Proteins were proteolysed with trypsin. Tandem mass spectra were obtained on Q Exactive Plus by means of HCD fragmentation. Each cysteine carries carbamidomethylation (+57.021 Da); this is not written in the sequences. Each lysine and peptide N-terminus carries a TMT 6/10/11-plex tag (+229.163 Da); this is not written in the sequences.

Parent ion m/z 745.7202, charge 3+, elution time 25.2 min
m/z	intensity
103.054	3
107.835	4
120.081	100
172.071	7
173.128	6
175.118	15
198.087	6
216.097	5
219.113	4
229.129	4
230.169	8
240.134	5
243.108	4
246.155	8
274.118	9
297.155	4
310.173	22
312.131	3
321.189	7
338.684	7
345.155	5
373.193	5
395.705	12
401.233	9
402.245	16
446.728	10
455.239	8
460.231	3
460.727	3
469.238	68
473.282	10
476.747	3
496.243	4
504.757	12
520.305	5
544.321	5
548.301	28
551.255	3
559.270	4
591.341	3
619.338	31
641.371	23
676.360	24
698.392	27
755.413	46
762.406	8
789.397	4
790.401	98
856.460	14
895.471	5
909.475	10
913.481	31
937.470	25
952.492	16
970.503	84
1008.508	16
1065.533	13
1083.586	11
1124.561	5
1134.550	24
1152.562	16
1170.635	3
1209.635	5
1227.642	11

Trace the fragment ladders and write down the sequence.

In neutral form, the 3+ precursor at m/z 745.7202 has a mass of 2234.139 Da.

Reading from the C-terminal end, the y series starts at water plus a proton (19.018):
y1 175.118: +156.100 = R
y2 246.155: +71.037 = A
y? 402.245: +156.090 = a mass that would fit R, or G + V
y? 473.282: +71.037 = A
y? 544.321: +71.039 = A
y? 641.371: +97.050 = P
y? 698.392: +57.021 = G
y? 755.413: +57.021 = G
y? 856.460: +101.047 = T
y? 913.481: +57.021 = G
y? 970.503: +57.022 = G
y? 1083.586: +113.083 = L/I
y? 1227.642: +144.056 = a mass that would fit G + S
From: last y ion; to: whole peptide (MH+); difference: 1007.50 = a gap, not read here

In the b series, reading runs from the N-terminus and begins at a proton (1.007):
b2 401.233: +400.226 = a mass that would fit G + N, after taking off the terminal +229.16
b3 548.301: +147.068 = F
b4 619.338: +71.037 = A
b5 676.360: +57.022 = G
b6 790.401: +114.041 = N
b7 937.470: +147.069 = F
b8 1008.508: +71.038 = A
b9 1065.533: +57.025 = G
b10 1152.562: +87.029 = S

What the steps support is <400.226>FAGNFAGSLGGTGGPAA<156.090>AR; they leave the rest open. Read L as L or I.

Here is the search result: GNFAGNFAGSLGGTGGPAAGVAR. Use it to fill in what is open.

400.226 Da is (+229.16)-GN, whose residues add up to 400.227.
156.090 Da is GV, whose residues add up to 156.090.
The whole peptide comes to 2234.140 Da, against 2234.139 measured.

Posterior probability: 0.99
What each peak is: imm F = 120.08 | internal GN = 172.07 | y1 = 175.12 | internal AGS-H2O = 198.09 | internal AGS = 216.10 | internal FA = 219.11 | y2-NH3 = 229.13 | cleaved tag = 230.17 | internal PAA = 240.13 | internal AGN = 243.11 | y2 = 246.16 | internal GPAA = 297.16 | y7++ = 321.19 | b2 = 401.23 | y4 = 402.25 | y5 = 473.28 | y12-H2O++ = 476.75 | a3 = 520.31 | y6 = 544.32 | b3 = 548.30 | a4 = 591.34 | b4 = 619.34 | y7 = 641.37 | b5 = 676.36 | y8 = 698.39 | y9 = 755.41 | a6 = 762.41 | b6 = 790.40 | y10 = 856.46 | y11-H2O = 895.47 | a7 = 909.48 | y11 = 913.48 | b7 = 937.47 | y12-H2O = 952.49 | y12 = 970.50 | b8 = 1008.51 | b9 = 1065.53 | y13 = 1083.59 | a10 = 1124.56 | b10-H2O = 1134.55 | b10 = 1152.56 | y15-H2O = 1209.64 | y15 = 1227.64